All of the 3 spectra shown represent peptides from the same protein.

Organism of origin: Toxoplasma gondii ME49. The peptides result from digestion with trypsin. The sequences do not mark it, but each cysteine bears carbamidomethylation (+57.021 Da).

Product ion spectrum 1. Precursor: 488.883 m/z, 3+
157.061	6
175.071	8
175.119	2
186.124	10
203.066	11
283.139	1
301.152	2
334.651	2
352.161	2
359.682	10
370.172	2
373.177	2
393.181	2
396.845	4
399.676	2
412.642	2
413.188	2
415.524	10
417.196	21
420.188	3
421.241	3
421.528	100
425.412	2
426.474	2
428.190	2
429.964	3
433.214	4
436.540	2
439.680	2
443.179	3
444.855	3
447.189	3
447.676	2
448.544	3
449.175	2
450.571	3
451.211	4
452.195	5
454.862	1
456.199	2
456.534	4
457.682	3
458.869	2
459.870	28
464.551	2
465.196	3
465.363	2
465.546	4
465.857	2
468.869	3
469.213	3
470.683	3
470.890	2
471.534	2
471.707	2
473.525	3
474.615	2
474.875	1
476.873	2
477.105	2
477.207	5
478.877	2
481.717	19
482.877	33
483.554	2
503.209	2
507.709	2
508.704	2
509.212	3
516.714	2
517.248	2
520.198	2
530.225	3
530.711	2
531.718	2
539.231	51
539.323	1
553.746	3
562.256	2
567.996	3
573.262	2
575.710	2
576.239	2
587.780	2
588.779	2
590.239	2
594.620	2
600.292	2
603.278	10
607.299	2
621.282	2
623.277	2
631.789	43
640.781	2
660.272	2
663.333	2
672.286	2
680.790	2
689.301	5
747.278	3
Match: SDGKDEDREGSGGR, 99%
Annotated peaks: 175.119 [y1+ +R], 433.214 [y5+], 562.256 [y6+ +E], 359.682 [y7++ +R], 417.196 [y8++ +D], 481.717 [y9++ +E], 539.231 [y10++ +D], 603.278 [y11++ +K], 631.789 [y12++ +G], 421.528 [y12+++], 689.301 [y13++ +D], 459.870 [y13+++], 203.066 [b2+ +SD], 503.209 [b5+ +GKD], 747.278 [b7+ +ED], 452.195 [b8++ +R], 516.714 [b9++ +E], 530.225 [y10-H2O++], 623.277 [y12-NH3++], 680.790 [y13-NH3++], 370.172 [b4-H2O+], 507.709 [b9-H2O++], 175.071 [a2+], 482.877 [precursor-H2O+++], 186.124 [int. GK], 301.152 [int. DGK]

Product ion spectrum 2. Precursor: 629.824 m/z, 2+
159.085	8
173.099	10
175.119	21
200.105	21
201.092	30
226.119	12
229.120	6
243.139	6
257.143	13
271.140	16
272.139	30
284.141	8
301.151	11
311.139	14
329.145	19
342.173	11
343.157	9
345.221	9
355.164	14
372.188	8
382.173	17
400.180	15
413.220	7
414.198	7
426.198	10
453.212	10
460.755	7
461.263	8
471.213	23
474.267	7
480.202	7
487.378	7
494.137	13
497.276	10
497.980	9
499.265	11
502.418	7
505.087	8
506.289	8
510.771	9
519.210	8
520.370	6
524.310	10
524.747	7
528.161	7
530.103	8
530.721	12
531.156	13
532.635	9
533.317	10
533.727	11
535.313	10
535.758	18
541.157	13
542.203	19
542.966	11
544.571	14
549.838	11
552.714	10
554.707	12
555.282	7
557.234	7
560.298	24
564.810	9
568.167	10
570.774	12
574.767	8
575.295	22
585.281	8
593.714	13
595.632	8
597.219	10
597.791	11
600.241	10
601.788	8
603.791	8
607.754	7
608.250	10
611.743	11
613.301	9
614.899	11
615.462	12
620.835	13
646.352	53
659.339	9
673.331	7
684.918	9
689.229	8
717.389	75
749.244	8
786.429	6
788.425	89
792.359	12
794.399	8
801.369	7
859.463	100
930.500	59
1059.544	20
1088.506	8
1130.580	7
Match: GAAEAAAAATEAVR, 99%
Annotated peaks: 175.119 [y1+ +R], 345.221 [y3+ +AV], 474.267 [y4+ +E], 646.352 [y6+ +AT], 717.389 [y7+ +A], 788.425 [y8+ +A], 859.463 [y9+ +A], 930.500 [y10+ +A], 1059.544 [y11+ +E], 1130.580 [y12+ +A], 200.105 [b3+ +GAA], 329.145 [b4+ +E], 400.180 [b5+ +A], 311.139 [b4-H2O+], 382.173 [b5-H2O+], 453.212 [b6-H2O+], 301.151 [a4+], 372.188 [a5+]

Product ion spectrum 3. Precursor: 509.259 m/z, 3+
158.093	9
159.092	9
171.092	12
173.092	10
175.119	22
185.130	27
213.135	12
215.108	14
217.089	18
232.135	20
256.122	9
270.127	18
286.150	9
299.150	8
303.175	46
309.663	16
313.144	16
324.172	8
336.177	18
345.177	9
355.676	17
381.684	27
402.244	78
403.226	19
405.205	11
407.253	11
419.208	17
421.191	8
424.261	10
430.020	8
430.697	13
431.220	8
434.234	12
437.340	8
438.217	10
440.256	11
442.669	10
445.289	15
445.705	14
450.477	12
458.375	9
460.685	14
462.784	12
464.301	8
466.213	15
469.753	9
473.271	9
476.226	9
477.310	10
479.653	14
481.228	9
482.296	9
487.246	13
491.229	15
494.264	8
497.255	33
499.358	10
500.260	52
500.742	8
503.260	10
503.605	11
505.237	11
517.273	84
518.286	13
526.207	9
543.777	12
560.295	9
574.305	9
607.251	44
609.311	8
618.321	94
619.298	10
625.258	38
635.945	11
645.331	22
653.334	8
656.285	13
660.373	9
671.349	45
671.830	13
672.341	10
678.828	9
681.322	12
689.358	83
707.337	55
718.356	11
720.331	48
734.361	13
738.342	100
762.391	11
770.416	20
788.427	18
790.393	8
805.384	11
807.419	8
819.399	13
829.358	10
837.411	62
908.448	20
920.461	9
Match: EGSHDVLVATDVAGR, 99%
Annotated peaks: 175.119 [y1+ +R], 303.175 [y3+ +AG], 402.244 [y4+ +V], 517.273 [y5+ +D], 618.321 [y6+ +T], 309.663 [y6++], 689.358 [y7+ +A], 788.427 [y8+ +V], 625.258 [b6+], 738.342 [b7+ +L], 837.411 [b8+ +V], 419.208 [b8++], 908.448 [b9+ +A], 158.093 [y1-NH3+], 286.150 [y3-NH3+], 671.349 [y7-H2O+], 336.177 [y7-H2O++], 770.416 [y8-H2O+], 607.251 [b6-H2O+], 720.331 [b7-H2O+], 819.399 [b8-H2O+], 503.260 [precursor-H2O+++], 173.092 [int. AT]

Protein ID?
RNA helicase (TGME49_298020, S8GUE5).

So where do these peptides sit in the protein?
SDGKDEDREGSGGR (358-371), GAAEAAAAATEAVR (667-680), EGSHDVLVATDVAGR (1054-1068).

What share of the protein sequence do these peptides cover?
The peptides include 43 of the 1158 residues of the protein (4%).